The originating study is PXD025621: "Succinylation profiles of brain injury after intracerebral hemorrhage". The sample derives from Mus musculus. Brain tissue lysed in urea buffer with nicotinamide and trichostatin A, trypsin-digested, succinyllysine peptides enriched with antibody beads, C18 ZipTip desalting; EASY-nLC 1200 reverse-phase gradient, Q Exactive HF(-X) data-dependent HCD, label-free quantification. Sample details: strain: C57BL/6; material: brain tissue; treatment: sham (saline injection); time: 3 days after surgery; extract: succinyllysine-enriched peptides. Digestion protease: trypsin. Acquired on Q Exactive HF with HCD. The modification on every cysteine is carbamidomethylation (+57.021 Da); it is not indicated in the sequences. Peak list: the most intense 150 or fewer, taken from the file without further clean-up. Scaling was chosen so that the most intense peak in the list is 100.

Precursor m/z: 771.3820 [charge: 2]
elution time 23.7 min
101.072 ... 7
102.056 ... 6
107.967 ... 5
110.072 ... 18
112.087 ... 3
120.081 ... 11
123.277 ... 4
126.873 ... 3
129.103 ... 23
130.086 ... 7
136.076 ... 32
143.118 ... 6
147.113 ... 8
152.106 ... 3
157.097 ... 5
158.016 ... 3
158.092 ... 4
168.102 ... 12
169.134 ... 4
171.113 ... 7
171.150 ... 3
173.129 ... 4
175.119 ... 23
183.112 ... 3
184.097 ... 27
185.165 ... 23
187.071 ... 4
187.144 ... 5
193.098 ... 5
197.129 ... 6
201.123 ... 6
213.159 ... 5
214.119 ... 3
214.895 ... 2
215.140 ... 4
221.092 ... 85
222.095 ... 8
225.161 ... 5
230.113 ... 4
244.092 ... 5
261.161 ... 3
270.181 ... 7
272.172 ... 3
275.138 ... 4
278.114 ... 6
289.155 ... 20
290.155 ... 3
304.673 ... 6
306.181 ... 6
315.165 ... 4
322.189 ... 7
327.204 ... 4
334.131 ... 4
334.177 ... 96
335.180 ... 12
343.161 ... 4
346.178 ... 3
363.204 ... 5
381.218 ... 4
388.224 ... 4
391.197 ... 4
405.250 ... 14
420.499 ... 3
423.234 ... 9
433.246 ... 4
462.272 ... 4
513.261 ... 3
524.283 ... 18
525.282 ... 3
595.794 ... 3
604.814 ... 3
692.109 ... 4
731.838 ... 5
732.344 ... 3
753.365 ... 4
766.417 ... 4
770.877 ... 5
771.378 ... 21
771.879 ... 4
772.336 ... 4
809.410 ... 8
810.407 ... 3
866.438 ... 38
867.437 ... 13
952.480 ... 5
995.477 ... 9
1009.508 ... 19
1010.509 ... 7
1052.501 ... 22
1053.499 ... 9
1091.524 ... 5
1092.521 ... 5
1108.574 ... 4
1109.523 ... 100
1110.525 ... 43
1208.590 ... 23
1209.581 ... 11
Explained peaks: y10 1109.523, b3 334.177, b2 221.092, y10 iso1 1110.525, y7 866.438, imm Y 136.076, internal-VG-CO 129.103, y11 1208.590, y1 175.119, internal-LV-CO 185.165, y9 1052.501, y4 524.283, a4 405.250, y7 iso1 867.437, b3 iso1 335.180, imm F 120.081, y9 iso1 1053.499, y8 995.477, y3 423.234, y6 809.410, b2 iso1 222.095, internal-GL 171.113, internal-GLV 270.181, y2 322.189, internal-GL-CO 143.118, imm E 102.056, a3 306.181, internal-VG 157.097, internal-GGE 244.092, internal-LV 213.159, a2 193.098, internal-GE 187.071, y1-NH3 158.092, internal-GGK[+100.0160] 343.161, internal-GLVG 327.204, b4 433.246, internal-VGG 214.119, y6 iso1 810.407, y11-H2O^2 595.794, y4 iso1 525.282, imm R-NH3 112.087
Sequence: YGLVGGEGGK[+100.0160]TTFR (prob. 99%)
Elemental formula: C68H104N18O23; Calculated monoisotopic mass: 1540.7522 Da; Error: -1.8 ppm; Bond coverage: 11 of 13; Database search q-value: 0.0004; Taxon: Mus musculus